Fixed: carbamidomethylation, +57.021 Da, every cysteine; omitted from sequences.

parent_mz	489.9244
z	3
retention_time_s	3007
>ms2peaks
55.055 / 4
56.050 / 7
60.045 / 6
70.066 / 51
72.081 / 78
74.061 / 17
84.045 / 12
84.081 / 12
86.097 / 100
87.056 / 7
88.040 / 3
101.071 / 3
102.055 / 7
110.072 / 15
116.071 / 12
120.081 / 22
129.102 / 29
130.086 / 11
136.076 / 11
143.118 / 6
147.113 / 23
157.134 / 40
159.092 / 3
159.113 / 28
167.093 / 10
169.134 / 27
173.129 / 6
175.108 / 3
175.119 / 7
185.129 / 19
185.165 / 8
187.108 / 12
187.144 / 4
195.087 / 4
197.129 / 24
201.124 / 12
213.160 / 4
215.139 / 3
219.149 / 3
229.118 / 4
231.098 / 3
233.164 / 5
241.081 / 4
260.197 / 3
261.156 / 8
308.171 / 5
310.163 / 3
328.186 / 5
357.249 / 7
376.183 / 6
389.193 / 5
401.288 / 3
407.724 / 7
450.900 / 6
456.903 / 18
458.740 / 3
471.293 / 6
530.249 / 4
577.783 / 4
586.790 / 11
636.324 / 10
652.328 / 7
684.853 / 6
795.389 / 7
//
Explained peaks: y(1) (147.113), y(1)++ (74.061), y(10)++ (530.249), y(11)++ (586.790), y(12)++ (636.324), y(13)++ (684.853), y(13)+++ (456.903), b(2) (197.129), y(1)-H2O (129.102), y(1)-NH3 (130.086), y(11)-H2O++ (577.783), b(13)-H2O++ (652.328), a(2) (169.134), VS-CO internal (159.113), GH-CO internal (167.093), VI-CO internal (185.165), VS internal (187.108), GH internal (195.087), ID-CO internal (201.124), VI internal (213.160), ID internal (229.118), VID internal (328.186), immonium S (60.045), immonium P (70.066), immonium V (72.081), immonium K-NH3 (84.081), immonium L/I (86.097), immonium D (88.040), immonium H (110.072)
ID: VPVIDGHTGCVSVK - fairly high, 90%
Modifications: only the fixed ones
Calculated mass: 1466.7551 Da
Bond coverage: 5 of 13
Protein match: Aspartate-semialdehyde dehydrogenase (CNAG_00256, J9VIJ6)
Species: Cryptococcus neoformans

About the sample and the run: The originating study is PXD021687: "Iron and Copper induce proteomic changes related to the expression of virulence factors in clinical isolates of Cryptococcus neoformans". The sample originates from Cryptococcus neoformans VNI. Conditions of this sample: strain: clinical isolate 2807 (VNI); material: cytoplasmic protein extract of yeast cells; medium: minimal medium. The protease here was trypsin. The data come from Q Exactive HF.